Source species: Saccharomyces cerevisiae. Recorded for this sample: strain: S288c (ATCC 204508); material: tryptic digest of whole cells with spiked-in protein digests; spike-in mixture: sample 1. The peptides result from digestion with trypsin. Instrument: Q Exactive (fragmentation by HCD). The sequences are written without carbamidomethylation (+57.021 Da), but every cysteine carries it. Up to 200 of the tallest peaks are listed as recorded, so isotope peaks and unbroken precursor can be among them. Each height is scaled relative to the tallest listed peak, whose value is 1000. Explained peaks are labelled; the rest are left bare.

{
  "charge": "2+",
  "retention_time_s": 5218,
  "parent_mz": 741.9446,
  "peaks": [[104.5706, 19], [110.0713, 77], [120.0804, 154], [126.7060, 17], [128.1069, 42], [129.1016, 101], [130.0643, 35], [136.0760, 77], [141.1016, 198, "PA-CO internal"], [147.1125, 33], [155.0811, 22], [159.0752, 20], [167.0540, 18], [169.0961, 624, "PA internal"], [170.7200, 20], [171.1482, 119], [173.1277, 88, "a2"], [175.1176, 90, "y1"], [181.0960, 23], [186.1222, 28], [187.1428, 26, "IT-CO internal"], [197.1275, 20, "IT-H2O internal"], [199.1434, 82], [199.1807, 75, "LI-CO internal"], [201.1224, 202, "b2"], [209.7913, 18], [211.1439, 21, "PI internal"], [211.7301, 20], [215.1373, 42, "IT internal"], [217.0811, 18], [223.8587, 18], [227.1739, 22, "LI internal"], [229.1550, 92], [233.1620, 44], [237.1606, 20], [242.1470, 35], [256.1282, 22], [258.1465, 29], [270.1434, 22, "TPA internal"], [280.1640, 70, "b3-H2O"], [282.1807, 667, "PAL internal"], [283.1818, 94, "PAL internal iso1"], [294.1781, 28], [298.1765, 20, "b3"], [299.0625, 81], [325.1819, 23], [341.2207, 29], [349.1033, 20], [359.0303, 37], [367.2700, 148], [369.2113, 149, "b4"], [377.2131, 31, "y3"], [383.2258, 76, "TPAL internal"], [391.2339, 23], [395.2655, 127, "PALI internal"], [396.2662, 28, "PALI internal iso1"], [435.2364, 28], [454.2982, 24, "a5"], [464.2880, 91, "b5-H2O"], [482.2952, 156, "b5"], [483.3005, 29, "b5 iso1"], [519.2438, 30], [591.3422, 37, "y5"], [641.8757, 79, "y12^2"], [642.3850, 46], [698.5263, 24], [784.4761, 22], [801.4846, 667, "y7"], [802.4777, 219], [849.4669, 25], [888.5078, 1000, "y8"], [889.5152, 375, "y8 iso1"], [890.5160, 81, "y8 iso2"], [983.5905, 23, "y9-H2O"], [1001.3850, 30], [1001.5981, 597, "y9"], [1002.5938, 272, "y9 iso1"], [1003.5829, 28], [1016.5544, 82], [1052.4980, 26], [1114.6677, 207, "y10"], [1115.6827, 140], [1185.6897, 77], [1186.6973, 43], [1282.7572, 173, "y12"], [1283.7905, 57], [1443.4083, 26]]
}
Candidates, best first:
- VTPALISPITITTR: 99%
Formula: C67H119N17O20; Monoisotopic mass: 1481.8817 Da; Matched intensity: 72%; Backbone bonds with an ion: 9 of 13; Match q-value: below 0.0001; From protein: Large ribosomal subunit protein bL12m (MNP1, P53163); Position in protein: 19-32; Protein's organism: Saccharomyces cerevisiae